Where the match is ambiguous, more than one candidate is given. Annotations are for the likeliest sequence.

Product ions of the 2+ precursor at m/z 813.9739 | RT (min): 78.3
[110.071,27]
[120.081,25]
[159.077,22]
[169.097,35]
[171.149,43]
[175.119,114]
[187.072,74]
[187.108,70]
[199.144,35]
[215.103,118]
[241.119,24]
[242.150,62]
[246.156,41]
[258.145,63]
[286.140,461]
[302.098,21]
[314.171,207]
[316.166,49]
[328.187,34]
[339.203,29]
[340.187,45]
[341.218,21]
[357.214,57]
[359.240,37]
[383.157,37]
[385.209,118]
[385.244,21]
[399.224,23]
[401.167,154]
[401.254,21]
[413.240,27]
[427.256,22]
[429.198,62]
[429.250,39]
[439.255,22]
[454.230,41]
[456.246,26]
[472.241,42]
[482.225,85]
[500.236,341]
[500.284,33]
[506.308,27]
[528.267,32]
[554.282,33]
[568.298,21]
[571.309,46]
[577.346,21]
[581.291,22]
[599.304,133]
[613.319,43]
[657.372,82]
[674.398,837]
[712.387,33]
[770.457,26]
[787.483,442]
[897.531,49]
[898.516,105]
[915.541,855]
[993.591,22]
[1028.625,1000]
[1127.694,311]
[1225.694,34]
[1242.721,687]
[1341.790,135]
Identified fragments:
y(1) +R 175.12
y(2) +A 246.16
y(3) +L 359.24
y(4) +F 506.31
y(5) +A 577.35
y(6) +P 674.40
y(7) +L 787.48
y(8) +Q 915.54
y(9) +I 1028.63
y(10) +V 1127.69
y(11) +D 1242.72
y(12) +V 1341.79
b(2) +AD 187.07
b(3) +V 286.14
b(4) +V 385.21
b(5) +D 500.24
b(6) +V 599.30
b(7) +I 712.39
y(6)-NH3 657.37
y(7)-NH3 770.46
y(8)-NH3 898.52
y(11)-NH3 1225.69
b(5)-H2O 482.23
b(6)-H2O 581.29
a(2) 159.08
a(3) 258.15
a(4) 357.21
a(5) 472.24
a(6) 571.31
PA internal 169.10
VV-CO internal 171.15
DV-CO internal 187.11
VV internal 199.14
DV internal 215.10
IQ internal 242.15
DVV internal 314.17
PAF internal 316.17
DVI internal 328.19
QLP internal 339.20
VIQ internal 341.22
VVDV internal 413.24
VDVI internal 427.26
DVVD internal 429.20
LPAF internal 429.25
DVIQ internal 456.25
PAFLA internal 500.28
imm. F 120.08
Likeliest peptide: ADVVDVIQLPAFLAR (fairly confident)
PTMs: none; Chemical formula: C75H123N19O21; Calculated monoisotopic mass: 1625.9141 Da; Precursor mass error: +11.8 ppm; Bond coverage: 13 of 14; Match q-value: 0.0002; Neutral mass: 1625.933 Da

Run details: Protease used: trypsin. Fragmentation used: HCD.